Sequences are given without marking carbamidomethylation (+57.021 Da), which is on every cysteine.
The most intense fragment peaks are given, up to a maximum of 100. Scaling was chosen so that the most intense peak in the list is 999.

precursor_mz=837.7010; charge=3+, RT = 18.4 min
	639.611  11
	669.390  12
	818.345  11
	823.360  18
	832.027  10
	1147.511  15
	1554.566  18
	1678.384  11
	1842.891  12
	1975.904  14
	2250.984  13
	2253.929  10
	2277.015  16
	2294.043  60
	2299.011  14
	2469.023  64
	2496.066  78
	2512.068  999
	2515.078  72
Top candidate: GCPDTDGDGIADKDDKCPTVAGPK, carrying a sodium ion in place of a proton (+21.982 Da) at an undetermined site [40%]
Peak identities:
669.390	y7
832.027	prec-NH3+++
1147.511	y22++
1554.566	b15
2277.015	y22-NH3
2294.043	y22

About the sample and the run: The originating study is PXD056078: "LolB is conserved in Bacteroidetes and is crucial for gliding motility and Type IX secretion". In terms of species, the sample is from Flavobacterium johnsoniae. Peptides were generated by digestion with trypsin. Analysis was carried out on timsTOF Pro.